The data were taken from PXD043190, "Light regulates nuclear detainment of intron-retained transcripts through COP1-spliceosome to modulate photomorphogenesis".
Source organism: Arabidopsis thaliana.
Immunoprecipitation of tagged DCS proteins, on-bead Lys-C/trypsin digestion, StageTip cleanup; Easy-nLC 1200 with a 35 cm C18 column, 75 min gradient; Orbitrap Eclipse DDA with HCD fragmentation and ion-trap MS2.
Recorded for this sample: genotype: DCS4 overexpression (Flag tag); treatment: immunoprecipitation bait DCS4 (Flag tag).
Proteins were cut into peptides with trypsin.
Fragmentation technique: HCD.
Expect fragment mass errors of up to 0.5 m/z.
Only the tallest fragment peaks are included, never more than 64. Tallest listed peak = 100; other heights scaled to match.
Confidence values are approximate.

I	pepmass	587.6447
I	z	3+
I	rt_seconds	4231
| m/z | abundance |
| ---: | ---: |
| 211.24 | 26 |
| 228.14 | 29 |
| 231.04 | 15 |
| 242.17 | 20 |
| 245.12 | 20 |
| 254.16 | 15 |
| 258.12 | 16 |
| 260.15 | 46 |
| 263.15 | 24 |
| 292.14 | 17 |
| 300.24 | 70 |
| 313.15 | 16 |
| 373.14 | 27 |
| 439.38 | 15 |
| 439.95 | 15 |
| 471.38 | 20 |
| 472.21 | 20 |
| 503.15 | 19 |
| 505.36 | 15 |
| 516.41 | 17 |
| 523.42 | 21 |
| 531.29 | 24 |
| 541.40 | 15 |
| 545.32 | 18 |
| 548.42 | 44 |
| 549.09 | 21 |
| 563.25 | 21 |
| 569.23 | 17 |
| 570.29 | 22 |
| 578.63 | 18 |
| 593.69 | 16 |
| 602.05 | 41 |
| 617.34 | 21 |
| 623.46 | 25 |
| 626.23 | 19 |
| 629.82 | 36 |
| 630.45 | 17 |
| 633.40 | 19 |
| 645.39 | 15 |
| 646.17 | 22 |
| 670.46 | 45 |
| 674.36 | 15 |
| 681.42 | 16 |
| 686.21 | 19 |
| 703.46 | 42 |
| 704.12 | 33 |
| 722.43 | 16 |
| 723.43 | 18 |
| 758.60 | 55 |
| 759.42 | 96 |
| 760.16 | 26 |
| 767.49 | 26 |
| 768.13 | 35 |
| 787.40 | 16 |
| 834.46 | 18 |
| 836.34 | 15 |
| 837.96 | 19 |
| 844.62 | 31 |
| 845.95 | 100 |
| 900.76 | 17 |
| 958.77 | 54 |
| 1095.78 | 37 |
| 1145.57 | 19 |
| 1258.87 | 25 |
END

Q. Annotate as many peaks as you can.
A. 958.77 is y8, 260.15 is y2, 548.42 is y9^2+, 703.46 is y11^2+, 1095.78 is y9, 629.82 is y10^2+, 228.14 is b3, 373.14 is y3, 767.49 is y12^2+, 1258.87 is y10, 617.34 is y5, 242.17 is y2-18, 503.15 is b5, 545.32 is y13^3+, 516.41 is b9^2+

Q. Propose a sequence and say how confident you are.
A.
#1 AGVQFYHDLIDELIK (very strong)